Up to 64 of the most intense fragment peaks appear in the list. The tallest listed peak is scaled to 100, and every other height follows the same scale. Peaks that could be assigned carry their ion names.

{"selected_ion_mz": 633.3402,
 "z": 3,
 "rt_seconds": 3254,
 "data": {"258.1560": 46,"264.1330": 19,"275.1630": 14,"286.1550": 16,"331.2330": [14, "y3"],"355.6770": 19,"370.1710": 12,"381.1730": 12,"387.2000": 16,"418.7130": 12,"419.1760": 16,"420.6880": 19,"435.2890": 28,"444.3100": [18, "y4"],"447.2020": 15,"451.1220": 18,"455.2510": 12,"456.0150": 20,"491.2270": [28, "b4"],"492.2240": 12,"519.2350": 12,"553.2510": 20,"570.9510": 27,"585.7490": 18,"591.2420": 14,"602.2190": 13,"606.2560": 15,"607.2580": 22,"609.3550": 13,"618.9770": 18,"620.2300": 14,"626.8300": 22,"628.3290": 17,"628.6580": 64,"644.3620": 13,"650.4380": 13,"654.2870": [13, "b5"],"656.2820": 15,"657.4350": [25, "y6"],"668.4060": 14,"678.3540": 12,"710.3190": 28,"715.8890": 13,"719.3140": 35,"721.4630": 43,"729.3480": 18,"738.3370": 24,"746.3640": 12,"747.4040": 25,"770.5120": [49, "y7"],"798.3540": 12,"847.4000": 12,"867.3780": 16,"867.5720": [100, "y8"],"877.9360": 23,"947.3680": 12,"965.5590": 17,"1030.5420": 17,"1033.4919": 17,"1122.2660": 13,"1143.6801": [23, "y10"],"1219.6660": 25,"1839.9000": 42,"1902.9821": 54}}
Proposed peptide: TFNQYTFEPINVILAK
Posterior probability: 99%
Alternatives: -
Formula: C90H136N20O25 | Error: +0.1 ppm | Cleavages seen: 8 of 15 | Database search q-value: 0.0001 | Species: Flavobacterium johnsoniae | Precursor neutral mass: 1896.999 Da | Order not fixed by the main ion series: T1-Q4, F7-E8, N11-V12, L14-K16

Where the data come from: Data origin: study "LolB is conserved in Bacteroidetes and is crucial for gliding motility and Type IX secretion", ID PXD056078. Sample source (organism): Flavobacterium johnsoniae. Peptides were generated by digestion with trypsin. Mass spectrometer used: timsTOF Pro.